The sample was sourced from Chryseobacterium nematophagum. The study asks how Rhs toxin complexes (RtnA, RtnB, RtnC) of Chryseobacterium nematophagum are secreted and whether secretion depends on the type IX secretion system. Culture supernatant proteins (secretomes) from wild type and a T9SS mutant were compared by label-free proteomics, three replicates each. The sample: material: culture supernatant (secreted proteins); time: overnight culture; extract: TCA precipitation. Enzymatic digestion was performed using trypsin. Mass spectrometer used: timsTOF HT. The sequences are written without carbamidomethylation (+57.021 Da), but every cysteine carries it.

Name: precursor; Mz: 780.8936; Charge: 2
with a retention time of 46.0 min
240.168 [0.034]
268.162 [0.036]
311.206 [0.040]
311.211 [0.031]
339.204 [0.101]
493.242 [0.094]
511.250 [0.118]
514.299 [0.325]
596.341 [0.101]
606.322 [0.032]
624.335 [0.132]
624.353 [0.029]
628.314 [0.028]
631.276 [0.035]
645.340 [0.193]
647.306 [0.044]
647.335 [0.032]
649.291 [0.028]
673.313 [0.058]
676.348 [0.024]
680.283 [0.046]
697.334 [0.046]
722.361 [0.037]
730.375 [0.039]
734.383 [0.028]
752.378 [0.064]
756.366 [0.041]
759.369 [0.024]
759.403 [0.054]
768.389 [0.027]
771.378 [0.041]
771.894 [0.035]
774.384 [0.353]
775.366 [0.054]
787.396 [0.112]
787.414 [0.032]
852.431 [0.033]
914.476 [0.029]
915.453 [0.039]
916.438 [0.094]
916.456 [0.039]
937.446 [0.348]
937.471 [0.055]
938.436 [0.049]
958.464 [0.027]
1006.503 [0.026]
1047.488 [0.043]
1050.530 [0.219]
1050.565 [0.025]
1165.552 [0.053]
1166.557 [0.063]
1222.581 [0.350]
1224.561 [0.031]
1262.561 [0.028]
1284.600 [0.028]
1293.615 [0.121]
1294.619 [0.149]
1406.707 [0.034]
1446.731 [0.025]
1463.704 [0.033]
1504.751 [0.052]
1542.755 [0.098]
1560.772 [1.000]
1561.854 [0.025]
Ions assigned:
a(3) 240.168
b(3) 268.162
a(4) 311.206
b(4) 339.204
b(6)-H2O 493.242
b(6) 511.250
y(4) 514.299
a(7) 596.341
b(7)-H2O 606.322
b(7) 624.335
y(5)-NH3 628.314
y(5) 645.340
y(11)++ 647.306
y(13)++ 752.378
y(6)-H2O 756.366
a(8) 759.403
precursor-H2O++ 771.894
y(6) 774.384
b(8) 787.396
b(9) 916.438
y(7) 937.446
b(10) 1047.488
y(8) 1050.530
y(9) 1165.552
y(9) iso1 1166.557
y(10) 1222.581
y(11) 1293.615
y(11) iso1 1294.619
y(12) 1406.707
precursor 1560.772
Sequence: GPIAGDLYEMPLER - near certain, 99%
Modified residues: none
Mass error: +4.7 ppm
Explained intensity: 78%
Backbone bonds with an ion: 10 of 13
Taxon: Chryseobacterium nematophagum
Precursor neutral mass: 1559.773 Da